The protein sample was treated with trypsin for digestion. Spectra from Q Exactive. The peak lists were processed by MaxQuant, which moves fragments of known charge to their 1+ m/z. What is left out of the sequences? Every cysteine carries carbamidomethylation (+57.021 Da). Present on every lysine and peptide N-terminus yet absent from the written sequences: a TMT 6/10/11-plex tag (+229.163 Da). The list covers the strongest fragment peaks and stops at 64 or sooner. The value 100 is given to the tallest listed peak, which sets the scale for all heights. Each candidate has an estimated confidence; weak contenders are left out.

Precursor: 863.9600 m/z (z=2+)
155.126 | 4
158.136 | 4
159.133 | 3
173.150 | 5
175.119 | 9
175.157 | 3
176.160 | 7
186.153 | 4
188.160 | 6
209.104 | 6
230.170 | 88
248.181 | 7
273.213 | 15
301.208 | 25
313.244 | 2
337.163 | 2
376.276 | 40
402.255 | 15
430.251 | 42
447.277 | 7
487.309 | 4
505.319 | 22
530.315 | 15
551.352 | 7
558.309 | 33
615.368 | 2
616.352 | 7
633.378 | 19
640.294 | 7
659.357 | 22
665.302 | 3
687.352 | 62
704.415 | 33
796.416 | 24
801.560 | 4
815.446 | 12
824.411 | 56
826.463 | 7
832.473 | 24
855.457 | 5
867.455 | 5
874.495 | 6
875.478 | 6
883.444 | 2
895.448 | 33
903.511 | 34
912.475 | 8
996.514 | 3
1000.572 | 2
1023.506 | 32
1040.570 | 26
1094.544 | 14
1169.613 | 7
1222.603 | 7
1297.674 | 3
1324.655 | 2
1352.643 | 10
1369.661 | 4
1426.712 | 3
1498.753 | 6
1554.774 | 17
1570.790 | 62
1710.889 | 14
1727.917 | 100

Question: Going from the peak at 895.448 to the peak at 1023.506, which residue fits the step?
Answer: The two peaks differ by 128.058; this matches glutamine (Q), residue mass 128.059.

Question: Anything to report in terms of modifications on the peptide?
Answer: Nope.

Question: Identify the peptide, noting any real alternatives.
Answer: AEQEHAQAQEK
Confidence: 99%
Competing matches: none close

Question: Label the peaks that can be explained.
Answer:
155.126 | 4 unknown
158.136 | 4 unknown
159.133 | 3 unknown
173.150 | 5 unknown
175.119 | 9 unknown
175.157 | 3 unknown
176.160 | 7 unknown
186.153 | 4 unknown
188.160 | 6 unknown
209.104 | 6 internal HA
230.170 | 88 cleaved tag
248.181 | 7 unknown
273.213 | 15 a(1)
301.208 | 25 b(1)
313.244 | 2 unknown
337.163 | 2 internal HAQ
376.276 | 40 y(1)
402.255 | 15 a(2)
430.251 | 42 b(2)
447.277 | 7 unknown
487.309 | 4 y(2)-H2O
505.319 | 22 y(2)
530.315 | 15 a(3)
551.352 | 7 unknown
558.309 | 33 b(3)
615.368 | 2 y(3)-H2O
616.352 | 7 y(3)-NH3
633.378 | 19 y(3)
640.294 | 7 unknown
659.357 | 22 a(4)
665.302 | 3 unknown
687.352 | 62 b(4)
704.415 | 33 y(4)
796.416 | 24 a(5)
801.560 | 4 unknown
815.446 | 12 y(5)-NH3
824.411 | 56 b(5)
826.463 | 7 unknown
832.473 | 24 y(5)
855.457 | 5 unknown
867.455 | 5 a(6)
874.495 | 6 unknown
875.478 | 6 unknown
883.444 | 2 unknown
895.448 | 33 b(6)
903.511 | 34 y(6)
912.475 | 8 unknown
996.514 | 3 unknown
1000.572 | 2 unknown
1023.506 | 32 b(7)
1040.570 | 26 y(7)
1094.544 | 14 b(8)
1169.613 | 7 y(8)
1222.603 | 7 b(9)
1297.674 | 3 y(9)
1324.655 | 2 unknown
1352.643 | 10 unknown
1369.661 | 4 unknown
1426.712 | 3 y(10)
1498.753 | 6 unknown
1554.774 | 17 unknown
1570.790 | 62 unknown
1710.889 | 14 unknown
1727.917 | 100 unknown

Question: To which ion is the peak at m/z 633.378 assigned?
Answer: That's y(3) at m/z 633.378, in other words the last 3 residues (QEK), charge 1+.

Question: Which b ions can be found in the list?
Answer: b1, b2, b3, b4, b5, b6, b7, b8 and b9.

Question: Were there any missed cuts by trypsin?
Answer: There are none.